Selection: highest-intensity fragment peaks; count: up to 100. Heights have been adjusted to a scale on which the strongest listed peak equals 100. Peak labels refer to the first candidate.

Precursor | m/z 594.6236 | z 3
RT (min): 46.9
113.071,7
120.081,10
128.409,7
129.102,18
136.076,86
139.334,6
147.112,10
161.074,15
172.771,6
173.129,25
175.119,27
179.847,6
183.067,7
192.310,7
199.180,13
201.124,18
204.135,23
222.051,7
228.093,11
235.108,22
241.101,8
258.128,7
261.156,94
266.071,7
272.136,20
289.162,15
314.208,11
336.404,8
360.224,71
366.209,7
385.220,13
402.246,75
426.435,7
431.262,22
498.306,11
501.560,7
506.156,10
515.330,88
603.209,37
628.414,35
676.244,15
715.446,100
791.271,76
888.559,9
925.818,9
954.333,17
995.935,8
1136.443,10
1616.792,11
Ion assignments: 136.076 [immonium Y]; 161.074 [a1]; 173.129 [int. LS-28]; 175.119 [y1]; 201.124 [int. LS]; 258.128 [a2]; 272.136 [y2-17]; 289.162 [y2]; 314.208 [int. LSL]; 385.220 [y3-17]; 402.246 [y3]; 498.306 [y4-17]; 506.156 [int. C[Carbamidomethyl]TED]; 515.330 [y4]; 603.209 [int. PC[Carbamidomethyl]TED]; 628.414 [y5]; 676.244 [b5]; 715.446 [y6]; 791.271 [b6]; 954.333 [b7]; 1136.443 [b9-18]
Sequence: [Carbamidomethyl]-MPC[Carbamidomethyl]TEDYLSLILNR
Confidence: medium, 65%
Lower-ranked matches: MPC[Carbamidomethyl]TE[Carbamidomethyl]DYLSLILNR [very low, 5%]

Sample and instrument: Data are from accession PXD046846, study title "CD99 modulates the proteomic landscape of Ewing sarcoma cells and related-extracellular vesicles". The analysed material came from Homo sapiens. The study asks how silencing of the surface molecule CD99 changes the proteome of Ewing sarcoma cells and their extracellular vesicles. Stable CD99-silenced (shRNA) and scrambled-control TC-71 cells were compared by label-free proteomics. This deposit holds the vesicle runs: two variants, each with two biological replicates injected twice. Sample conditions: strain: TC-71; material: extracellular vesicles from cell culture medium; health: Ewing sarcoma; medium: IMDM with 10% vesicle-depleted fetal bovine serum; time: 24 h conditioning; extract: RIPA lysate, tryptic digest. Digestion enzyme: trypsin. Measured on Q Exactive.